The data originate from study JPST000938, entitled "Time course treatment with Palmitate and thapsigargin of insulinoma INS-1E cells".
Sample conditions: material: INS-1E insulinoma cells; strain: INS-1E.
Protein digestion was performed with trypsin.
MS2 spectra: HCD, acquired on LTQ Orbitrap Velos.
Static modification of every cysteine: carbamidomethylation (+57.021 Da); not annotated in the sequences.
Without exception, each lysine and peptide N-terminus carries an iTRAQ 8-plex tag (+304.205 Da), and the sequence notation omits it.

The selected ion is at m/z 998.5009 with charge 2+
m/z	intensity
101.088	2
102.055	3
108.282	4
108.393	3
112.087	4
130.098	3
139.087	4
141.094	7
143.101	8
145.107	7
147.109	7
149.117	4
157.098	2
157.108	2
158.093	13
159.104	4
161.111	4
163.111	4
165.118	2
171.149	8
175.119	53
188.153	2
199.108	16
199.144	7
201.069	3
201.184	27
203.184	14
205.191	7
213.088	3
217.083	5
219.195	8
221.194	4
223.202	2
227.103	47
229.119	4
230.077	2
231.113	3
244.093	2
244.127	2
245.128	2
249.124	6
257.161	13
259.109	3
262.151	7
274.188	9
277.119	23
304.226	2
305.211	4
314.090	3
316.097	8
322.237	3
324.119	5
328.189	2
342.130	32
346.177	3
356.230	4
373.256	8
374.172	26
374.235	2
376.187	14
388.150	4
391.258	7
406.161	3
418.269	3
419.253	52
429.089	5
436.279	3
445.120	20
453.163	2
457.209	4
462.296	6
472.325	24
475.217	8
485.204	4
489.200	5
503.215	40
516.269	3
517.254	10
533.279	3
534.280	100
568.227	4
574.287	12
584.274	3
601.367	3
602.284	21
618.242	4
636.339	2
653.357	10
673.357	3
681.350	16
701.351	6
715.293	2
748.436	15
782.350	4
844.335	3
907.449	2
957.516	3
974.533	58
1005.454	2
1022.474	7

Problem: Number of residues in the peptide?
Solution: Residue count: 14.

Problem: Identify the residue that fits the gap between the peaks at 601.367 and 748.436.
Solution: The separation is 147.069, consistent with phenylalanine (F) at residue mass 147.068.

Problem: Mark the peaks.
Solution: y1 +R 175.119; y2 +V 274.188; y3 +V 373.256; y4 +V 472.325; y5 +E 601.367; y6 +F 748.436; y8 +PE 974.533; b1 +N 419.253; b2 +D 534.280; b3 +F 681.350; b5 +PE 907.449; b6 +D 1022.474; y1-18 157.108; y1-17 158.093; y2-17 257.161; y3-17 356.230; b2-18 516.269; b2-17 517.254; b6-17 1005.454; a1 391.258; a3 653.357; int. VV-28 171.149; int. PE-28 199.108; int. VV 199.144; int. DP 213.088; int. PE 227.103; int. EV 229.119; int. FP 245.128; int. EF-28 249.124; int. EF-18 259.109; int. EF 277.119; int. PED-18 324.119; int. EVV 328.189; int. PED 342.130; int. FPE 374.172; int. FEV 376.187; int. EFE-18 388.150; int. EFE 406.161; int. DFPE 489.200; int. PEFE 503.215; int. PEDPE 568.227; int. PEFEV 602.284; int. PEFEVV 701.351; int. PEDPEF 715.293; E immonium 102.055; R-17 immonium 112.087; whole tag 305.211

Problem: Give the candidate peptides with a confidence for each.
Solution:
1. NDFPEDPEFEVVVR, secure

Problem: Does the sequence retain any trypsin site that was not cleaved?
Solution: No site was missed.

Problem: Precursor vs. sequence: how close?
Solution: The calculated m/z is 998.5019, so the error is -1.0 ppm.

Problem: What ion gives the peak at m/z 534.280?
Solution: m/z 534.280 is identified as b2, representing the first 2 residues (ND), charge 1+.